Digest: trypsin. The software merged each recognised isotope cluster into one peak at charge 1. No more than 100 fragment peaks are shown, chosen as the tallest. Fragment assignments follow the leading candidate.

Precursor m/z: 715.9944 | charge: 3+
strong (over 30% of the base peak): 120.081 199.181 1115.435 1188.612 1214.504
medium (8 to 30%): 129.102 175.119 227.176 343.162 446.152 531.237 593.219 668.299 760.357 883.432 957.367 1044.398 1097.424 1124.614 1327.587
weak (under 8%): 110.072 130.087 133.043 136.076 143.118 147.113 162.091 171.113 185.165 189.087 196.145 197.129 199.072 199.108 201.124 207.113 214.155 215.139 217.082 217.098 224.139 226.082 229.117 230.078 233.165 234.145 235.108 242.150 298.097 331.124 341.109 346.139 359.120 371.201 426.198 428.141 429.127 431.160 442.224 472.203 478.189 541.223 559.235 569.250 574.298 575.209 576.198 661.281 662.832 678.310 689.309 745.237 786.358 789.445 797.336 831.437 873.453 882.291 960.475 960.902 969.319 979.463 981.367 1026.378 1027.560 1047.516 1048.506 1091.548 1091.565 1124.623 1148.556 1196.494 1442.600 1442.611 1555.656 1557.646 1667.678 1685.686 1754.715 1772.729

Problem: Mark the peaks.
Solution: [(110.072, "imm(H)"), (120.081, "imm(F)"), (129.102, "y1-H2O"), (130.087, "y1-NH3"), (133.043, "imm(C(cam))"), (143.118, "VA-CO internal"), (147.113, "y1"), (171.113, "VA internal"), (189.087, "SE-CO internal"), (199.072, "SE-H2O internal"), (199.181, "a2"), (201.124, "DI-CO internal"), (207.113, "FS-CO internal"), (217.082, "SE internal"), (217.098, "FS-H2O internal"), (227.176, "b2"), (229.117, "DI internal"), (230.078, "ND internal"), (234.145, "y2"), (235.108, "FS internal"), (298.097, "HC(cam) internal"), (331.124, "SEN internal"), (341.109, "END-H2O internal"), (343.162, "NDI internal"), (359.120, "END internal"), (371.201, "y3"), (442.224, "NDIV internal"), (446.152, "SEND internal"), (472.203, "ENDI internal"), (478.189, "FSEN internal"), (531.237, "y4"), (668.299, "y5"), (678.310, "y17+++"), (797.336, "y6"), (957.367, "y7"), (1026.378, "y8-H2O"), (1044.398, "y8"), (1097.424, "y9-H2O"), (1115.435, "y9"), (1196.494, "y10-H2O"), (1214.504, "y10"), (1327.587, "y11"), (1442.611, "y12"), (1667.678, "y14-H2O"), (1685.686, "y14"), (1754.715, "y15-H2O"), (1772.729, "y15")]

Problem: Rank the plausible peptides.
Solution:
1. LIFSENDIVASC(cam)EHC(cam)HSK: 0.99